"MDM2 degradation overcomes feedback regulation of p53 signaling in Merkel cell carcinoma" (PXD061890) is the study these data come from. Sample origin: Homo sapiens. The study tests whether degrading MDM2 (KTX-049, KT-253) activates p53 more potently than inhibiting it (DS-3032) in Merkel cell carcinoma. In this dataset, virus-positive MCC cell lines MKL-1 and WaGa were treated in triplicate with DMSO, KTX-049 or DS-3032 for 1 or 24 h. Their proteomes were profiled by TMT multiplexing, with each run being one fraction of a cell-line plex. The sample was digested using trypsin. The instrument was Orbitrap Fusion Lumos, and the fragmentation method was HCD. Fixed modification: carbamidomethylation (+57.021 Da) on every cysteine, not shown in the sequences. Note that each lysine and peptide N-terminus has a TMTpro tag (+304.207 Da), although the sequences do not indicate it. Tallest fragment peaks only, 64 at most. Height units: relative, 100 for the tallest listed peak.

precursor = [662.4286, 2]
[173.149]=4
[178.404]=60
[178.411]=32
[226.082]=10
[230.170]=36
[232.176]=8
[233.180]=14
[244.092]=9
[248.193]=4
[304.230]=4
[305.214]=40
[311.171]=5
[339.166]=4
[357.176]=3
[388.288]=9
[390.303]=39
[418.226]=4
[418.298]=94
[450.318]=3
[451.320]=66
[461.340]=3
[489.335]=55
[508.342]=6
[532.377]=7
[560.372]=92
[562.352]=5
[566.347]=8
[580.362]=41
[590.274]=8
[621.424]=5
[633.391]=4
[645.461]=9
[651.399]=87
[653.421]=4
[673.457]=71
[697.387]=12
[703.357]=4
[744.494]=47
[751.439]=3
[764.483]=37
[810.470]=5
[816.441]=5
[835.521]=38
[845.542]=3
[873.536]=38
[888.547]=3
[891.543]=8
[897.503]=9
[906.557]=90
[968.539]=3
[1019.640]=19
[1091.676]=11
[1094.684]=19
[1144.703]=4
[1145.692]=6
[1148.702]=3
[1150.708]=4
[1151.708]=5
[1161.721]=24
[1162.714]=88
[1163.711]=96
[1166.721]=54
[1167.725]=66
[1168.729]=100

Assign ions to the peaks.
y1+ = 451.32, y2+ = 580.36, y3+ = 651.40, y4+ = 764.48, y5+ = 835.52, y6+ = 906.56, b1+ = 418.30, b2+ = 489.34, b3+ = 560.37, b4+ = 673.46, b5+ = 744.49, b6+ = 873.54, y2-H2O+ = 562.35, y3-H2O+ = 633.39, y6-H2O+ = 888.55, a1+ = 390.30, a2+ = 461.34, a3+ = 532.38, a4+ = 645.46, a6+ = 845.54, prec-H2O++ = 653.42, tag ion = 305.21

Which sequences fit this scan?
1. IAAIAEK (99%)

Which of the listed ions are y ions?
y1, y2, y3, y4, y5 and y6.

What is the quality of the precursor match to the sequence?
Since the calculated m/z is 662.4282, the error works out to +0.6 ppm.

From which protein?
POU domain, class 4, transcription factor 1 (POU4F1, Q01851), residues 385 to 391 (shared; other genes: 2).

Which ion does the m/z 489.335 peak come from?
Peak at m/z 489.335, assigned b2+: the first 2 residues (IA), charge 1+.